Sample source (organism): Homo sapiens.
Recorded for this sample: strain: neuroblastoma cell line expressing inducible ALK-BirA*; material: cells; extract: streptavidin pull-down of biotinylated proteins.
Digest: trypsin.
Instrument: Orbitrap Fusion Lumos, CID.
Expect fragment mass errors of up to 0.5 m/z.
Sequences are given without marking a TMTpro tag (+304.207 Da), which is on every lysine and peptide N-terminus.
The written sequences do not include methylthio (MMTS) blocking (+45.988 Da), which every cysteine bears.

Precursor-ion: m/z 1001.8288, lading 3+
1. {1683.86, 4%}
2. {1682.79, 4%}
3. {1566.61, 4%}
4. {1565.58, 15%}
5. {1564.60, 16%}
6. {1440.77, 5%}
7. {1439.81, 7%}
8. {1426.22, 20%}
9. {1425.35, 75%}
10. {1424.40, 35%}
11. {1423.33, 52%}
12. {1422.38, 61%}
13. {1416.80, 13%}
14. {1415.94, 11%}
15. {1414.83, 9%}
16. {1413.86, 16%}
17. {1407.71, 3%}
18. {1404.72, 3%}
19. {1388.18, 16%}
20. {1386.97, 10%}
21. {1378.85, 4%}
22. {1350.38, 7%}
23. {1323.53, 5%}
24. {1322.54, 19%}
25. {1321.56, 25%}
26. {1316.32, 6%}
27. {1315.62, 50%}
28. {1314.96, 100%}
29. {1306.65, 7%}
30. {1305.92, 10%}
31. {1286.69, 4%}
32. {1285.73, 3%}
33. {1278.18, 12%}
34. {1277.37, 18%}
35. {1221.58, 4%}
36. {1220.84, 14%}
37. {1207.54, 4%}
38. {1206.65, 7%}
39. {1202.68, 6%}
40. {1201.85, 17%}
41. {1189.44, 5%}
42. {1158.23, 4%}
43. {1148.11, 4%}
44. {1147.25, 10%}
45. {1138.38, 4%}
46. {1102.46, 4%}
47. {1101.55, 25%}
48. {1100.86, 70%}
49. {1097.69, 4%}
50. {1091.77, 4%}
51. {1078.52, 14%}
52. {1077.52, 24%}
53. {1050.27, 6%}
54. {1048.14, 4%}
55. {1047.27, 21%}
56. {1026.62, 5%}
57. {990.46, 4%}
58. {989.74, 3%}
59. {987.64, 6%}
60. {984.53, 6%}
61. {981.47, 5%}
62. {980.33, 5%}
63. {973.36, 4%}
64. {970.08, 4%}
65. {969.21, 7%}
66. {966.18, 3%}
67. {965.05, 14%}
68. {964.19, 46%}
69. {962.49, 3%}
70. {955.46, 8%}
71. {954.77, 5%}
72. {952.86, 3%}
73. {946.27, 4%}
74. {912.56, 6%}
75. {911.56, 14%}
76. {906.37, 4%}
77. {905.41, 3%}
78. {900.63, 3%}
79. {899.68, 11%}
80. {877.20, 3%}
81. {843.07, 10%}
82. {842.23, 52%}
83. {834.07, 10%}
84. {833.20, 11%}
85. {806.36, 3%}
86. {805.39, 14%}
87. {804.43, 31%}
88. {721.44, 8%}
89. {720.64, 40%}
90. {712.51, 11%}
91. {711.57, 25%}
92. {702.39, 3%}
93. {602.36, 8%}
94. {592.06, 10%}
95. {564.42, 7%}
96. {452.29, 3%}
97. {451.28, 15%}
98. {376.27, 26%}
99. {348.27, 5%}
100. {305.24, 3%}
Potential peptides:
- APESDTGDEDQDQERDTVFLK (confident)
Modifications: only the fixed ones; Formula: C114[13C]14H201N29[15N]4O49; Precursor error: +1.5 ppm; Cleavages seen: 17 of 20; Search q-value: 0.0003; Source protein: Band 4.1-like protein 1 (EPB41L1, Q9H4G0); Position in protein: 575-595; Organism: Homo sapiens; Neutral mass: 3002.465 Da; Stretches of unproven order: P2-E3, Q11-D12, Q13-E14
Ions assigned:
348.27,a1
376.27,b1
451.28,y1
452.29,y1 isotope
564.42,y2
592.06,y7++
602.36,b3
711.57,y3
712.51,y3 isotope
720.64,y9++
804.43,b5
805.39,b5 isotope
833.20,y11-H2O++
842.23,y11++
899.68,y12++
905.41,b6
911.56,y5
912.56,y5 isotope
962.49,b7
964.19,y13++
1026.62,y6
1047.27,b16++
1050.27,y15++
1077.52,b8
1078.52,b8 isotope
1097.69,b17++
1100.86,y16++
1147.25,b18++
1158.23,y17++
1201.85,y18++
1206.65,b9
1207.54,b9 isotope
1220.84,b19++
1277.37,b20++
1314.96,y20++
1321.56,b10
1322.54,b10 isotope
1439.81,y9
1440.77,y9 isotope
1564.60,b12
1565.58,b12 isotope